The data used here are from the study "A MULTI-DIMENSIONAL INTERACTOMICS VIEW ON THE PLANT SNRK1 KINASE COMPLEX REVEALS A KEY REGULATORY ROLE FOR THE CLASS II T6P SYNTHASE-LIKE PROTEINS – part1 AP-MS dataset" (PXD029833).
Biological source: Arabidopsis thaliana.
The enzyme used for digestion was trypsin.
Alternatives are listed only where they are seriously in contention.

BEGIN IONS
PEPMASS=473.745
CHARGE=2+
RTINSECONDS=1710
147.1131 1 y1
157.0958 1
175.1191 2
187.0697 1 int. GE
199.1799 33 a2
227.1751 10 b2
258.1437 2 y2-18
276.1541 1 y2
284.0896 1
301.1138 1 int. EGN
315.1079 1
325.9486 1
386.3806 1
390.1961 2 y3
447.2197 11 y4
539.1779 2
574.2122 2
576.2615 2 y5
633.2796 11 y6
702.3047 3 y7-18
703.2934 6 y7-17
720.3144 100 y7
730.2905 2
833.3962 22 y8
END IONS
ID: ILSGEGNEK
Estimated confidence: 0.99
Lower-ranked matches: none in contention
PTMs: none
Formula: C39H67N11O16
Calculated mass: 945.4767 Da
Matched intensity: 94%
Cleavages seen: 8 of 8
Precursor neutral mass: 945.475 Da